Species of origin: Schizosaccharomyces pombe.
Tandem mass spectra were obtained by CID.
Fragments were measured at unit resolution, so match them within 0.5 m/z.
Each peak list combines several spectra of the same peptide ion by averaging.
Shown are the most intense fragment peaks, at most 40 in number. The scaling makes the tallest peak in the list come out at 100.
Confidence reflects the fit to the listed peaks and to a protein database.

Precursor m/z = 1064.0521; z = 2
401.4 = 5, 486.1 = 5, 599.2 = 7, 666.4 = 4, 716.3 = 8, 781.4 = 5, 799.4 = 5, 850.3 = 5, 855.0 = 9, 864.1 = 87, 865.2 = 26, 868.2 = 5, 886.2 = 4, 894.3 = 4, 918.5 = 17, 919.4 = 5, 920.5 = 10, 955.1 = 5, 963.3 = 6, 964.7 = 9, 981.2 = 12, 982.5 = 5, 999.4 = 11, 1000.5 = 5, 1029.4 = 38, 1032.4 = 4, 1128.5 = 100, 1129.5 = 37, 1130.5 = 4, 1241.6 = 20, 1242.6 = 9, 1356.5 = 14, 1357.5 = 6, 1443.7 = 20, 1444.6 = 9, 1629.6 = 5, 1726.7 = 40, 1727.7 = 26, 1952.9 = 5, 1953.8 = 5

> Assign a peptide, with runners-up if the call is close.
ISSLPWSDLPISDEADLIR (confidence 0.99)

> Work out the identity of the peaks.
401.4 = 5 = ?, 486.1 = 5 = ?, 599.2 = 7 = ?, 666.4 = 4 = b6-H2O, 716.3 = 8 = y6, 781.4 = 5 = ?, 799.4 = 5 = ?, 850.3 = 5 = ?, 855.0 = 9 = y15-H2O(2+), 864.1 = 87 = y15(2+), 865.2 = 26 = ?, 868.2 = 5 = b8-H2O, 886.2 = 4 = b8, 894.3 = 4 = ?, 918.5 = 17 = y8, 919.4 = 5 = y8 13C, 920.5 = 10 = y16(2+), 955.1 = 5 = y17-H2O(2+), 963.3 = 6 = ?, 964.7 = 9 = ?, 981.2 = 12 = ?, 982.5 = 5 = ?, 999.4 = 11 = b9, 1000.5 = 5 = b9 13C, 1029.4 = 38 = ?, 1032.4 = 4 = ?, 1128.5 = 100 = y10, 1129.5 = 37 = y10 13C, 1130.5 = 4 = ?, 1241.6 = 20 = y11, 1242.6 = 9 = y11 13C, 1356.5 = 14 = y12, 1357.5 = 6 = y12 13C, 1443.7 = 20 = y13, 1444.6 = 9 = y13 13C, 1629.6 = 5 = y14, 1726.7 = 40 = y15 or b16, 1727.7 = 26 = ?, 1952.9 = 5 = b18, 1953.8 = 5 = b18 13C

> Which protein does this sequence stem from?
Methylenetetrahydrofolate reductase 1 (met9, Q10258), residues 400 to 418.

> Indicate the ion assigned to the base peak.
m/z: 1128.5 | Ion: y10 | Description: the last 10 residues (PISDEADLIR), charge 1+